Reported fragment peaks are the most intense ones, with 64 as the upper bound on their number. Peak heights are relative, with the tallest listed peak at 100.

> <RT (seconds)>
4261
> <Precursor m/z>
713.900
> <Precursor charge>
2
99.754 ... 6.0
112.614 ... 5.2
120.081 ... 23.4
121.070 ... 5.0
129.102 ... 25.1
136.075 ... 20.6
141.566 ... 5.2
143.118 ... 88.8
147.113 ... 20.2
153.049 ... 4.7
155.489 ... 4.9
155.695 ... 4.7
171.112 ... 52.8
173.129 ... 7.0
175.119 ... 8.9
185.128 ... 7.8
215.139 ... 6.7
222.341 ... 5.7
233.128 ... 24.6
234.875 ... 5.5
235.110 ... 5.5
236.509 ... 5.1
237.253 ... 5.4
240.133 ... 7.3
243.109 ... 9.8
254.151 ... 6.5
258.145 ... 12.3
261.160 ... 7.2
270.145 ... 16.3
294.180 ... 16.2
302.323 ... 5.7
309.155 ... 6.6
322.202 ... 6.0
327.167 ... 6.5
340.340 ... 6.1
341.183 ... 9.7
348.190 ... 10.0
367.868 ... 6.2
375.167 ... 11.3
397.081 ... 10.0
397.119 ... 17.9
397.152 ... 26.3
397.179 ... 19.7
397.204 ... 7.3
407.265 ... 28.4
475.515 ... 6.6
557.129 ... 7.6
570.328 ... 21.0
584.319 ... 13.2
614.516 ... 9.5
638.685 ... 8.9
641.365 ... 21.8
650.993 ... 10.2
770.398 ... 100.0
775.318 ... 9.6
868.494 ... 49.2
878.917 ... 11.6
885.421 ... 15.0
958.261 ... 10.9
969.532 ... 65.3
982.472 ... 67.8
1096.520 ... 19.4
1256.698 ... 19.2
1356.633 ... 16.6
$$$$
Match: AVSSLTGGIAYLFK, almost certain
Chemical formula: C67H107N15O19
Theoretical neutral mass: 1425.7868 Da
Intensity explained: 46%
Cleavages seen: 9 of 13
Protein's organism: Schistosoma mansoni
Observed mass: 1425.785 Da
Stretches of unproven order: A1-V2, S4-L5, G7-I9
Ions assigned: 120.08 is Imm-F, 129.10 is y1-H2O, 136.08 is Imm-Y, 143.12 is a2, 147.11 is y1, 171.11 is b2, 185.13 is int IA, 215.14 is int LT, 235.11 is int AY, 240.13 is b3-H2O, 258.15 is b3, 261.16 is int LF, 294.18 is y2, 327.17 is b4-H2O, 348.19 is int IAY, 407.27 is y3, 570.33 is y4, 641.37 is y5, 868.49 is y8, 969.53 is y9
Likely co-fragmented peptide: LSSANQLAPYNPDWFYVR [z=3] - 175.12 is y1, 584.32 is y4, 770.40 is y5, 885.42 is y6, 982.47 is y7, 1096.52 is y8, 1356.63 is y10

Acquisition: The sample under study is from Schistosoma mansoni. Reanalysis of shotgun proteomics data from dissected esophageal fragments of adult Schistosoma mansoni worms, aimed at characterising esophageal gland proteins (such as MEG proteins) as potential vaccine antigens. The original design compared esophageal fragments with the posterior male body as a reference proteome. Conditions of this sample: material: esophageal fragment of adult worm; time: adult, 45 days after mouse infection. Enzyme: trypsin. MS used: Q Exactive HF.